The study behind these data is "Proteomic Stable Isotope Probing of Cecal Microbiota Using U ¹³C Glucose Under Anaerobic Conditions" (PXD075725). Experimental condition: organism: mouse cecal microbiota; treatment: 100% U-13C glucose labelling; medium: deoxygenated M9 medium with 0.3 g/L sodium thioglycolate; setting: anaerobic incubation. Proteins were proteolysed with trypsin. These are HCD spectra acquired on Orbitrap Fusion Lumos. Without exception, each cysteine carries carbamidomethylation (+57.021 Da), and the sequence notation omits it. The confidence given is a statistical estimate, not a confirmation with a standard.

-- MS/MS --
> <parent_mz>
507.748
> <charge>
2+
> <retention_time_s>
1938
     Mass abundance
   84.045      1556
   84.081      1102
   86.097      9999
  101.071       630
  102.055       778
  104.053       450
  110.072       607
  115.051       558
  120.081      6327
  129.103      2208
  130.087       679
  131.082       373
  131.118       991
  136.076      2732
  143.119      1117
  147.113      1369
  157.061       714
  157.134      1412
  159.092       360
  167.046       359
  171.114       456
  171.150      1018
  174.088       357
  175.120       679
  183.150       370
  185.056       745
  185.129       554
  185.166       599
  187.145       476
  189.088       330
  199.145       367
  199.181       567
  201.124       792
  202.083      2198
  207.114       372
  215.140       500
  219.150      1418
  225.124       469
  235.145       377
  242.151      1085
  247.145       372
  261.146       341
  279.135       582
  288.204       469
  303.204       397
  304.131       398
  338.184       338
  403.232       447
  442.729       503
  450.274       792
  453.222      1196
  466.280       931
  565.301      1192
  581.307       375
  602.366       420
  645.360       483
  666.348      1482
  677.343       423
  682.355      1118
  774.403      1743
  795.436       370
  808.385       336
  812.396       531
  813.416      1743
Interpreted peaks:
84.081  immonium K-NH3
120.081  immonium F
129.103  y1-H2O
130.087  y1-NH3
147.113  y1
174.088  a2
185.056  b2-NH3
202.083  b2
303.204  y3
450.274  y4
565.301  y5
666.348  y6
813.416  y7
Assignment: SNFTDFGVK - very strong
Modified residues: none; Chemical formula: C46H67N11O15; Monoisotopic mass: 1013.4818 Da; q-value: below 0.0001; Stretches of unproven order: S1-N2, G7-V8